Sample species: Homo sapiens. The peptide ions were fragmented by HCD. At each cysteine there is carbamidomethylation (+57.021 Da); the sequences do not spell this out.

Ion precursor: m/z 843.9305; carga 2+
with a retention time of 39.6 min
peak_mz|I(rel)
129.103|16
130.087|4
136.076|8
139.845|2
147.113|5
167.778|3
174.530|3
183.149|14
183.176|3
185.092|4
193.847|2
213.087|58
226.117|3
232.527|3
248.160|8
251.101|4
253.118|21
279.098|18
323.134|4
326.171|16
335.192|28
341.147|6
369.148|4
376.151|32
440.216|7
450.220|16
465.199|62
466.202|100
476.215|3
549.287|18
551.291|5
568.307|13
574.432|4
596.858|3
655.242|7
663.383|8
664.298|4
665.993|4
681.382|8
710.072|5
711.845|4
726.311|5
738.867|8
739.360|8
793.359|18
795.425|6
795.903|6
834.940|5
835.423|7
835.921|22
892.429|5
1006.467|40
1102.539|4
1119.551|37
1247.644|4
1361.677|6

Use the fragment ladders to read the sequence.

Precursor record: m/z 843.9305 | charge 2+ | neutral mass 1685.846 Da.

The y-ion series, read from the C-terminus, with a start of 19.018 (water plus a proton):
y1 147.113: +128.095 = K
y2 248.160: +101.047 = T
y3 335.192: +87.032 = S
y4 450.220: +115.028 = D
y5 549.287: +99.067 = V
y7 793.359: +244.072 = a gap that may be D + E, or M(+15.99) + P (this step gives no order)
y8 892.429: +99.070 = V
y9 1006.467: +114.038 = N
y10 1119.551: +113.084 = L/I
y11 1247.644: +128.093 = K
y12 1361.677: +114.033 = N
The gap from the last y ion to the whole peptide (MH+) is 325.18, which corresponds to an unresolved gap

The b ions, taken from the N-terminus, build up from a proton (1.007):
b? 326.171: +325.164 = an unresolved gap
b? 440.216: +114.045 = N
b? 568.307: +128.091 = K
b? 681.382: +113.075 = L/I
b? 795.425: +114.043 = N

That gives <gap 325.164>NKLNV<gap 244.072>VDSTK; these steps do not settle the rest. Read L as L or I.

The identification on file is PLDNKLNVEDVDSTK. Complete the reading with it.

PLD weighs 325.164, for the gap of 325.164.
ED weighs 244.070, for the gap of 244.072.
Peptide mass: 1685.847 Da (calculated).

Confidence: 0.99
Peaks accounted for:
147.113 y1
248.160 y2
335.192 y3
450.220 y4
549.287 y5
793.359 y7
892.429 y8
1006.467 y9
1119.551 y10
1247.644 y11
1361.677 y12
738.867 y13++
326.171 b3
440.216 b4
568.307 b5
681.382 b6
795.425 b7
129.103 y1-H2O
130.087 y1-NH3
1102.539 y10-NH3
551.291 b5-NH3
663.383 b6-H2O
711.845 b13-NH3++
183.149 a2
834.940 parent-H2O++
835.423 parent-NH3++